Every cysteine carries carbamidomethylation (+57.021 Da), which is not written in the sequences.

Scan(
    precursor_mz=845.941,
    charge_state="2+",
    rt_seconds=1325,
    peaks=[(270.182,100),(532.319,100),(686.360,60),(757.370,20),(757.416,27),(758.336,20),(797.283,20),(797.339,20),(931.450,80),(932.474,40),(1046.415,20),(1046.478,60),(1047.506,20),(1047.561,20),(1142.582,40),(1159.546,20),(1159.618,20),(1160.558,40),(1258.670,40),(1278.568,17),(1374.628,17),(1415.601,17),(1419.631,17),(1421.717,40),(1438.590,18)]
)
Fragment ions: 270.182: b3+ | 532.319: b5+ | 931.450: y10+ | 686.360: y7+ | 1046.478: y11+ | 1421.717: y14+
Leading candidate: GIVYVIDSSAAATNGPR
Confidence: 90%
Elemental formula: C73H119N21O25
Calculated monoisotopic mass: 1689.8686 Da
Bonds covered: 5 of 16

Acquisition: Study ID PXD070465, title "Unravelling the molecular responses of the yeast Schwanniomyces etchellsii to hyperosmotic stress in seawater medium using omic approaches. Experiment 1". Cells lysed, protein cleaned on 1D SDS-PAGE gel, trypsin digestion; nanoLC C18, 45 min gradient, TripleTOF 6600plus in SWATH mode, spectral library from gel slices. Conditions of this sample: organism: Schwanniomyces etchellsii; strain: CECT 11406; material: yeast cells. Peptides were generated by digestion with trypsin. Instrument for these spectra: TripleTOF 6600+.